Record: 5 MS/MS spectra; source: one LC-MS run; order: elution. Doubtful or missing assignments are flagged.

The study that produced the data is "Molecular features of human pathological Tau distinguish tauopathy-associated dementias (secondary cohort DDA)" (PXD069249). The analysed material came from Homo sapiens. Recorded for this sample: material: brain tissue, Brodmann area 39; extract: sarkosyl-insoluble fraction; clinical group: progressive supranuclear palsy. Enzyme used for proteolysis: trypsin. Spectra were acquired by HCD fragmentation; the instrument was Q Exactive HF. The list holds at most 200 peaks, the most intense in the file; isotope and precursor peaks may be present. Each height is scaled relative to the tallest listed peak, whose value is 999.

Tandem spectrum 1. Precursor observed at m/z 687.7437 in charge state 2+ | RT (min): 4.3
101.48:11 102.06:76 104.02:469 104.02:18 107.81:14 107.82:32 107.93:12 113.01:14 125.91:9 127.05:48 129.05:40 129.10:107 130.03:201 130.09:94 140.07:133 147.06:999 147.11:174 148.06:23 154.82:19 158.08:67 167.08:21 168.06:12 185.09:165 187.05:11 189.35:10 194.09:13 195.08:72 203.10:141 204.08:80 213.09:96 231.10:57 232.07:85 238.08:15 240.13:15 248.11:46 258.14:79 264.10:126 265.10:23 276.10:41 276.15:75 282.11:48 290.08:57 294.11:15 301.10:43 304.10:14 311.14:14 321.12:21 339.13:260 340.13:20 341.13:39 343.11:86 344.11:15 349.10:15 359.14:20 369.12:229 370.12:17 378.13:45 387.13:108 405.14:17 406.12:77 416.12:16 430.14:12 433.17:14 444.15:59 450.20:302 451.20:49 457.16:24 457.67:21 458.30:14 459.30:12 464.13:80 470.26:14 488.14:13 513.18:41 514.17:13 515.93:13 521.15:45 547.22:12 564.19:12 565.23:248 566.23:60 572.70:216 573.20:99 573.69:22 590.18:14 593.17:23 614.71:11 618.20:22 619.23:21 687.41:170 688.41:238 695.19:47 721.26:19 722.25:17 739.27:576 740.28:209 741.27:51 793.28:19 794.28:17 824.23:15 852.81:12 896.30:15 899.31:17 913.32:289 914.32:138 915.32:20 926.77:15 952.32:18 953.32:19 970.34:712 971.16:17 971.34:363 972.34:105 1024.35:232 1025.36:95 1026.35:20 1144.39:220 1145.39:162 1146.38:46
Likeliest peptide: ETC[Propionamide]GC[Propionamide]C[Propionamide]DC[Propionamide]EK, 0.99
Formula: C50H83N15O22S4
Intensity explained: 55%
Protein: Collagen alpha-2(VI) chain (COL6A2, P12110)
Marked peaks: 102.06 is a1, 129.10 is y1-H2O, 130.09 is y1-NH3, 147.11 is y1, 203.10 is a2, 204.08 is int(C[Propionamide]G-CO), 213.09 is b2-H2O, 231.10 is b2, 232.07 is int(C[Propionamide]G), 248.11 is int(TC[Propionamide]-CO), 258.14 is y2-H2O, 276.10 is int(TC[Propionamide]), 276.15 is y2, 290.08 is int(C[Propionamide]D), 304.10 is int(C[Propionamide]E), 349.10 is int(C[Propionamide]C[Propionamide]), 387.13 is b3-H2O, 405.14 is b3, 406.12 is int(C[Propionamide]GC[Propionamide]), 433.17 is y3-NH3, 444.15 is b4-H2O, 450.20 is y3, 451.20 is y3 13C, 457.16 is y6²⁺, 464.13 is int(C[Propionamide]C[Propionamide]D), 521.15 is int(GC[Propionamide]C[Propionamide]D), 547.22 is y4-H2O, 565.23 is y4, 566.23 is y4 13C, 572.70 is y8²⁺, 573.20 is y8²⁺ 13C, 593.17 is int(C[Propionamide]DC[Propionamide]E), 614.71 is y9-NH3²⁺, 618.20 is b5-H2O, 721.26 is y5-H2O, 722.25 is y5-NH3, 739.27 is y5, 740.28 is y5 13C, 896.30 is y6-NH3, 913.32 is y6, 914.32 is y6 13C, 915.32 is y6 13C2, 952.32 is y7-H2O, 953.32 is y7-NH3, 970.34 is y7, 971.34 is y7 13C, 972.34 is y7 13C2, 1144.39 is y8, 1145.39 is y8 13C, 1146.38 is y8 13C2

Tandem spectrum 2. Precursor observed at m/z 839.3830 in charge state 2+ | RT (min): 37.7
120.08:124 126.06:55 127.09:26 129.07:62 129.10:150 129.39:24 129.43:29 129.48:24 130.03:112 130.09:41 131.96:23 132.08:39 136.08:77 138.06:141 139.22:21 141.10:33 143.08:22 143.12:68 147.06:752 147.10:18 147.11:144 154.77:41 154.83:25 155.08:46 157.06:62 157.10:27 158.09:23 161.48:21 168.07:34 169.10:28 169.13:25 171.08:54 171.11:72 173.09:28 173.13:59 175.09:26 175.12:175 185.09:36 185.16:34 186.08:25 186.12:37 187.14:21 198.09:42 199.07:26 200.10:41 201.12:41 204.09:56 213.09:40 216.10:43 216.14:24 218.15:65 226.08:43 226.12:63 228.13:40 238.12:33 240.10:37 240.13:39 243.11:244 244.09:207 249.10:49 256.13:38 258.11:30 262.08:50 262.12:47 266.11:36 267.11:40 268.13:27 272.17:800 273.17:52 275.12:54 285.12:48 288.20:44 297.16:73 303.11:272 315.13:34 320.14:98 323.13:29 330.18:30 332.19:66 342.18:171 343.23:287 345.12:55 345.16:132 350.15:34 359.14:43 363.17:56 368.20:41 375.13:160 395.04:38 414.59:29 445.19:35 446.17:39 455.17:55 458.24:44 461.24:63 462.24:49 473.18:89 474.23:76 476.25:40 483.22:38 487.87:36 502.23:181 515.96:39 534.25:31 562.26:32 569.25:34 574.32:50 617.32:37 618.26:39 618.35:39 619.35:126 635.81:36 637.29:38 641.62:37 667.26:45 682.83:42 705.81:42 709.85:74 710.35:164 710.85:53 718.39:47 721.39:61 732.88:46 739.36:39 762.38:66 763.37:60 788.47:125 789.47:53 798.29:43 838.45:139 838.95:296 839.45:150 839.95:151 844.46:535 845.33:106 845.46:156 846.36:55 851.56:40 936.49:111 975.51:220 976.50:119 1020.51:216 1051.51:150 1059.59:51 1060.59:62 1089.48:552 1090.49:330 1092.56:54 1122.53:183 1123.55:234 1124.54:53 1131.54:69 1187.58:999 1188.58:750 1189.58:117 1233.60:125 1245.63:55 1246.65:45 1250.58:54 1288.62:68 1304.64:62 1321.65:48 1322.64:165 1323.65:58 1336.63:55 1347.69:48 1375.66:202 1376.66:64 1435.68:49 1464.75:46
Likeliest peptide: GAC[Propionamide]STPDMPQFEPVK, 0.99
Formula: C72H112N18O24S2
Intensity explained: 29%
Protein: Band 4.1-like protein 1 (EPB41L1, Q9H4G0)
Marked peaks: 120.08 is immonium F, 129.07 is b2, 129.10 is y1-H2O, 130.09 is y1-NH3, 147.11 is y1, 275.12 is a3, 303.11 is b3, 343.23 is y3, 473.18 is b5-H2O, 502.23 is int(PQFE), 619.35 is y5, 635.81 is y11-H2O²⁺, 844.46 is y7, 845.46 is y7 13C, 975.51 is y8, 1187.58 is y10, 1188.58 is y10 13C, 1189.58 is y10 13C2, 1288.62 is y11, 1375.66 is y12, 1376.66 is y12 13C
Likely interfering peptide: GLSPAQADSQFLENAK (2+), giving 171.11 is b2, 218.15 is y2, 332.19 is y3, 461.24 is y4, 574.32 is y5, 721.39 is y6, 936.49 is y8, 1051.51 is y9

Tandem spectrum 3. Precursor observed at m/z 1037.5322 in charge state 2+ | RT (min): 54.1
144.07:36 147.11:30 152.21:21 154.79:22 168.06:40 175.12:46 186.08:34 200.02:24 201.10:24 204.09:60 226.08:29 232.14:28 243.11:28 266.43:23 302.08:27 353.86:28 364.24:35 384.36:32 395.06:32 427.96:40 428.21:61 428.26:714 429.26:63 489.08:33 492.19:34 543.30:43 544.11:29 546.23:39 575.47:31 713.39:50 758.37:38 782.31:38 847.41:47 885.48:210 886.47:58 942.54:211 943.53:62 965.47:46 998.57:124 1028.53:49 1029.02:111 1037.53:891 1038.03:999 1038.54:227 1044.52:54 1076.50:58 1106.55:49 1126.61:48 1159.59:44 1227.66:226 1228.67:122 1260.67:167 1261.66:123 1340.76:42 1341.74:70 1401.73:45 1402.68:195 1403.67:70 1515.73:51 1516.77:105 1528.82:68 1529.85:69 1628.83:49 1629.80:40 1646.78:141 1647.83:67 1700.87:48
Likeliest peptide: KAC[Propionamide]GDSTLTQITAGLDPVGR, 0.99
Formula: C86H148N26O31S
Intensity explained: 65%
Protein: Guanine nucleotide-binding protein G(I)/G(S)/G(T) subunit beta-2 (GNB2, P62879)
Marked peaks: 175.12 is y1, 232.14 is y2, 428.26 is y4, 429.26 is y4 13C, 543.30 is y5, 546.23 is b5, 713.39 is y7, 847.41 is b8, 885.48 is y9, 998.57 is y10, 1028.53 is prec-H2O²⁺, 1029.02 is prec-NH3²⁺, 1037.53 is prec²⁺, 1038.03 is prec²⁺ 13C, 1038.54 is prec²⁺ 13C2, 1076.50 is b10, 1126.61 is y11, 1227.66 is y12, 1228.67 is y12 13C, 1340.76 is y13, 1528.82 is y15, 1629.80 is b16-NH3, 1646.78 is b16, 1700.87 is y17

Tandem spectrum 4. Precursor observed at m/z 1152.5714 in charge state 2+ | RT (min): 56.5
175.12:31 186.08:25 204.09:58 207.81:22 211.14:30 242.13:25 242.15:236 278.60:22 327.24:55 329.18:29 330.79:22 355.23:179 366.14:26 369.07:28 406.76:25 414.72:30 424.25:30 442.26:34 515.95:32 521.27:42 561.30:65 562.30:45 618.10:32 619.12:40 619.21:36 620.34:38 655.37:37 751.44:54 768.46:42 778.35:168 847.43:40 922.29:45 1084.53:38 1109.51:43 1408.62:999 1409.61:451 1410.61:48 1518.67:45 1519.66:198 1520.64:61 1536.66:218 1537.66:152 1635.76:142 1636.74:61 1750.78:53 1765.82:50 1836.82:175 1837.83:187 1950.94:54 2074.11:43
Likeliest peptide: GALILSNVQPSDTMVTQC[Propionamide]EAR, 0.90
Formula: C95H162N28O34S2
Intensity explained: 74%
Protein: Neural cell adhesion molecule L1 (L1CAM, P32004)
Marked peaks: 175.12 is y1, 242.15 is b3, 327.24 is a4, 329.18 is int(VTQ), 355.23 is b4, 751.44 is b8-NH3, 768.46 is b8, 778.35 is y6, 1109.51 is y9, 1408.62 is y12, 1409.61 is y12 13C, 1410.61 is y12 13C2, 1518.67 is y13-H2O, 1519.66 is y13-NH3, 1536.66 is y13, 1537.66 is y13 13C, 1635.76 is y14, 1836.82 is y16, 1837.83 is y16 13C

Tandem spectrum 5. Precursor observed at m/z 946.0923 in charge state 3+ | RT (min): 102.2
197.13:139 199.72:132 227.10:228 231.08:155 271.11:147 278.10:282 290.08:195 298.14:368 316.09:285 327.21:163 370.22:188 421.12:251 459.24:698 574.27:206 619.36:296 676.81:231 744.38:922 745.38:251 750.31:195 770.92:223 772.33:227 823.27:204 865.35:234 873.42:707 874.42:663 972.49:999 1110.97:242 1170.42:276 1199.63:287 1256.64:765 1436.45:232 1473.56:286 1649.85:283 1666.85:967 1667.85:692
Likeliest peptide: MC[Propionamide]DPGM[Oxidation]TAFEPEALGNLVEGLDFHR, 0.80 or M[Oxidation]C[Propionamide]DPGMTAFEPEALGNLVEGLDFHR, 0.05
Same sequence; the site is what is uncertain.
Protein: Calcium/calmodulin-dependent protein kinase type II subunit alpha (CAMK2A, Q9UQM7)
Marked peaks under the best match: 227.10 is int(EP), 278.10 is a2, 290.08 is int(C[Propionamide]D), 298.14 is int(PEA), 421.12 is b3, 459.24 is y3, 574.27 is y4, 744.38 is y6, 745.38 is y6 13C, 823.27 is b7, 873.42 is y7, 874.42 is y7 13C, 972.49 is y8, 1170.42 is b10, 1199.63 is y10, 1256.64 is y11, 1649.85 is y15-NH3, 1666.85 is y15, 1667.85 is y15 13C